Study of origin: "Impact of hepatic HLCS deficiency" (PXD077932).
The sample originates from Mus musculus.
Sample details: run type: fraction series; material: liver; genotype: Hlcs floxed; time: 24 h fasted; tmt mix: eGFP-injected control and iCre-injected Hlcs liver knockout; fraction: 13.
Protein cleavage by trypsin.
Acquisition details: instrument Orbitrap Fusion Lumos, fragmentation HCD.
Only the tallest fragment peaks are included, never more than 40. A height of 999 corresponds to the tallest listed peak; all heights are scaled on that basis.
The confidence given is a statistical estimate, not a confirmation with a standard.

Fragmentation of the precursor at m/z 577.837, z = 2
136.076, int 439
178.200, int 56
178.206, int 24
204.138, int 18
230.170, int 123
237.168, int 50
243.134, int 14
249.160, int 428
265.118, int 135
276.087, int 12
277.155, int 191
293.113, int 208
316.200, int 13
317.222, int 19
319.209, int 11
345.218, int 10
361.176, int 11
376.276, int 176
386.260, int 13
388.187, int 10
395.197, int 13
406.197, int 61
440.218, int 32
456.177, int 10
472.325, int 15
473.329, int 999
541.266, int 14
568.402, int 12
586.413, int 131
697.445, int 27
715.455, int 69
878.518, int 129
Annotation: [(376.276, "y1 +K(+229.16)"), (473.329, "y2 +P"), (586.413, "y3 +L"), (715.455, "y4 +E"), (878.518, "y5 +Y"), (277.155, "b2 +YI"), (440.218, "b3 +Y"), (568.402, "y3-H2O"), (697.445, "y4-H2O"), (249.160, "a2"), (243.134, "EL internal"), (265.118, "YE-CO internal"), (293.113, "YE internal"), (388.187, "IYE-H2O internal"), (406.197, "IYE internal"), (136.076, "Imm-Y"), (230.170, "cleaved tag")]
Rank 1: YIYELPK(+229.16) - almost certain, 99%
Calculated monoisotopic mass: 1153.6586 Da
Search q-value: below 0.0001